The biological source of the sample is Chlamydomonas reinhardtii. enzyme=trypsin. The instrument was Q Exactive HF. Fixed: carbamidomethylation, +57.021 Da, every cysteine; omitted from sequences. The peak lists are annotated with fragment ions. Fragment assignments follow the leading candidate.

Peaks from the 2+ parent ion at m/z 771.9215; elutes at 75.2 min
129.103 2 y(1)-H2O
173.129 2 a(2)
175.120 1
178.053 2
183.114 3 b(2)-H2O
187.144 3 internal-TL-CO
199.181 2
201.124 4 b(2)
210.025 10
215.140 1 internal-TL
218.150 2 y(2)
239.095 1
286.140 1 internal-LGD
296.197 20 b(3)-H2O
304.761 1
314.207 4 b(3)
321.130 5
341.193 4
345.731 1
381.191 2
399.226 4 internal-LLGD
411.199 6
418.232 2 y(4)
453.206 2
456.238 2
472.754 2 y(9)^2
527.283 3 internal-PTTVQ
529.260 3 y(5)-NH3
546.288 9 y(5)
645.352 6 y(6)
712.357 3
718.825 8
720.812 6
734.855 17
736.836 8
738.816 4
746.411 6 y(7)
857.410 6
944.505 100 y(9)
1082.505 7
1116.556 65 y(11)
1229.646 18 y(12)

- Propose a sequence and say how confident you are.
  VTLLGDPTTVQAEAK
How sure: 99%

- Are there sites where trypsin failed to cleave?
  None present.

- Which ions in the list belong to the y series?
  y2, y4, y5, y6, y7, y9, y11 and y12.